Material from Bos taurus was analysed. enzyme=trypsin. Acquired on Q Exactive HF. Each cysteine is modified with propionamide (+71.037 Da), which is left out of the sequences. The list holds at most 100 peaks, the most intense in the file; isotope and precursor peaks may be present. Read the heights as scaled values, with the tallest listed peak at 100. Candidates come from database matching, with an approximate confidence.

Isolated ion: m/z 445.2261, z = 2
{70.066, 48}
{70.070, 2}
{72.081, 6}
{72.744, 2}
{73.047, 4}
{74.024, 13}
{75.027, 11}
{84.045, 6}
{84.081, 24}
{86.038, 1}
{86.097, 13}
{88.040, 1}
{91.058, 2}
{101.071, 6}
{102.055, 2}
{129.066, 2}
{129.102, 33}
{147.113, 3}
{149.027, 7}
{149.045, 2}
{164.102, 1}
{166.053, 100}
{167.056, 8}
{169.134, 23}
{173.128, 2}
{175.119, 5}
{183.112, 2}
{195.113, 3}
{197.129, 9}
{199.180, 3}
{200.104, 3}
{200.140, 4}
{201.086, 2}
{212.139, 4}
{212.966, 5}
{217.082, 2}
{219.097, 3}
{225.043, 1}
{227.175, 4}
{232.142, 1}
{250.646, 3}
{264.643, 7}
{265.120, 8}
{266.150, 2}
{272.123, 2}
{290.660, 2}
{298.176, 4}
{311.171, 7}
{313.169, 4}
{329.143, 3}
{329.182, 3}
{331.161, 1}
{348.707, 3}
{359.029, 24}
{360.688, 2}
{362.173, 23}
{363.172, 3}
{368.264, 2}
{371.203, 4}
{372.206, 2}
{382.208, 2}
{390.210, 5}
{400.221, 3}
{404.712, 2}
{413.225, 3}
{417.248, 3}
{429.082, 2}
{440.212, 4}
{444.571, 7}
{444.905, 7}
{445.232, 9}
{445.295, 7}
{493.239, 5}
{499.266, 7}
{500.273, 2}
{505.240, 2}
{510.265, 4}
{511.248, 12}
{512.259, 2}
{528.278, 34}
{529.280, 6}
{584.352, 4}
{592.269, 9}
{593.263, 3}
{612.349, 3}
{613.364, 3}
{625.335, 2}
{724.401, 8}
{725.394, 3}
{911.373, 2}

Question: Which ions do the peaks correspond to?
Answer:
ion	m/z
y1	166.05
imm P	70.07
b5	528.28
imm K-NH3	84.08
int. PV-CO	169.13
y3	362.17
b5-NH3	511.25
int. PV	197.13
y2	265.12
y1 isotope	167.06
b7	724.40
b3-H2O	311.17
b5 2+	264.64
imm V	72.08
b5 isotope	529.28
imm Q-NH3	84.05
imm Q	101.07
b6 2+	313.17
y3-CH4SO	298.18
b2	200.14
b5-H2O	510.27
p-CH4SO 2+	413.23
int. AQ	200.10
b4	400.22
b3	329.18
int. Q(+0.98)AQ	329.14
b6	625.34
b4-H2O	382.21
y1-CH4SO	102.06
int. AQ(+0.98)A	272.12
b2-NH3	183.11
int. AQ(+0.98)	201.09

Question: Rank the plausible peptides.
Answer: KAQ(+0.98)AQPVM(+15.99), probability 98%

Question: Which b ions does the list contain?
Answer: b2, b3, b4, b5, b6 and b7.

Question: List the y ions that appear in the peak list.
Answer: y1, y2 and y3.

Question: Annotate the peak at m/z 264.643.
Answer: m/z 264.643 is identified as b5 2+, representing the first 5 residues (KAQAQ), charge 2+.